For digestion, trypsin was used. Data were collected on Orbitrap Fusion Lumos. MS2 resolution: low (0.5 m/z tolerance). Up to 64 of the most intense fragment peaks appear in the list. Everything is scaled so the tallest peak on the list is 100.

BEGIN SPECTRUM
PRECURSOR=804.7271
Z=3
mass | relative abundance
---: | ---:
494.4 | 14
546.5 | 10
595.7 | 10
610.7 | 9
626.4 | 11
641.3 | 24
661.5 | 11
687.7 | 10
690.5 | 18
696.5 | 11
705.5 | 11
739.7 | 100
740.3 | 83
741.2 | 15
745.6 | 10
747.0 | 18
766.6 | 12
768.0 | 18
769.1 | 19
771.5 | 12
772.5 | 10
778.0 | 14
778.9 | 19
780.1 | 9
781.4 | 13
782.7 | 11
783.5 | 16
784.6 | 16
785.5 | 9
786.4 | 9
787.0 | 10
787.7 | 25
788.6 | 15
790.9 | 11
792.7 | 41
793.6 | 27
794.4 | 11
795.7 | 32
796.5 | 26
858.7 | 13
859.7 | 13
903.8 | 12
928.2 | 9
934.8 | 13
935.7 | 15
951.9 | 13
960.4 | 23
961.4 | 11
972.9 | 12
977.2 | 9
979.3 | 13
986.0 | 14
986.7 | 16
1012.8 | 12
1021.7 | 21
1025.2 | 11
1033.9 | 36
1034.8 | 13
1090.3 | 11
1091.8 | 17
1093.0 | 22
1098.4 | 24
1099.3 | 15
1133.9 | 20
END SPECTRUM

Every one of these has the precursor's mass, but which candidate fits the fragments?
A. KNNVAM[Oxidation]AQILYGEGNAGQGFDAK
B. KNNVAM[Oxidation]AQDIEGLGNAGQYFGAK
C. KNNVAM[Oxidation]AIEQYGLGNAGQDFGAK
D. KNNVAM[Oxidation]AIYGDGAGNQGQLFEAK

KNNVAM[Oxidation]AIYGDGAGNQGQLFEAK, labeled D.

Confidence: 99%
Peaks accounted for:
mz,ion
494.4,y4
792.7,y7
1091.8,y10
610.7,y12(2+)
696.5,y14(2+)
778.0,y15(2+)
979.3,y19(2+)
745.6,b7
858.7,b8
1021.7,b9
661.5,b13(2+)
747.0,b15(2+)
960.4,b19(2+)
1033.9,b20(2+)
1098.4,b21(2+)
1133.9,b22(2+) or y22-18(2+)
793.6,y7 M+1